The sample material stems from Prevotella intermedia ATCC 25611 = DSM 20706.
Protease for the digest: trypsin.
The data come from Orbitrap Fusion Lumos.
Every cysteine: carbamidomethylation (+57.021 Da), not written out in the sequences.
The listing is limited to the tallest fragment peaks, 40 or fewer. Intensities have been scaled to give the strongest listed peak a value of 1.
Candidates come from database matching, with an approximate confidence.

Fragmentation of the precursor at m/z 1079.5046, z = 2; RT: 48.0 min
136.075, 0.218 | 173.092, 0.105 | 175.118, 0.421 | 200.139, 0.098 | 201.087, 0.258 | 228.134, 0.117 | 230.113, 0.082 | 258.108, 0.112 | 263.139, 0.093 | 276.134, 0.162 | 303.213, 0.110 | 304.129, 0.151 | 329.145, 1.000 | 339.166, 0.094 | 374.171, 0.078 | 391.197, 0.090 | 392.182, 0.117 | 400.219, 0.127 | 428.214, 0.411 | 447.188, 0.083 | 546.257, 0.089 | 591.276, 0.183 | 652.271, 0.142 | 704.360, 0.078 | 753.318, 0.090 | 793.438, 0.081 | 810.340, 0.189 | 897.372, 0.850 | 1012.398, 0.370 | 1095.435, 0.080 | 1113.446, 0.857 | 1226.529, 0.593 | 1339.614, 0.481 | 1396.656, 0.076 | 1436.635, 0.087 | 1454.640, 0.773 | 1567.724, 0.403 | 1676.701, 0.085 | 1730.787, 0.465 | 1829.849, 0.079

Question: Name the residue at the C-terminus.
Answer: The residue is arginine (R).

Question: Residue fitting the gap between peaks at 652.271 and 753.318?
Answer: Delta = 101.047; match: threonine (T) (residue mass 101.048).

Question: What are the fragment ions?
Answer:
y1+	175.118
y6+	652.271
y7+	753.318
y8+	810.340
y9+	897.372
y10+	1012.398
y11+	1113.446
y12+	1226.529
y13+	1339.614
y14+	1454.640
y15+	1567.724
y16+	1730.787
y17+	1829.849
b2+	201.087
b3+	329.145
b4+	428.214
b5+	591.276
b6+	704.360
y11-H2O+	1095.435
y14-H2O+	1436.635
a2+	173.092
a4+	400.219
int QV-CO	200.139
int QV	228.134
int EQ-CO	230.113
int EQ	258.108
int VY	263.139
int QVY	391.197
int YID	392.182
imm(Y)	136.075

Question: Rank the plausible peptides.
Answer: AEQVYIDLLTDSGTGSMSDR (very strong)

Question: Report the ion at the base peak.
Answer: The signal at m/z 329.145 is annotated b3+: the first 3 residues (AEQ), charge 1+.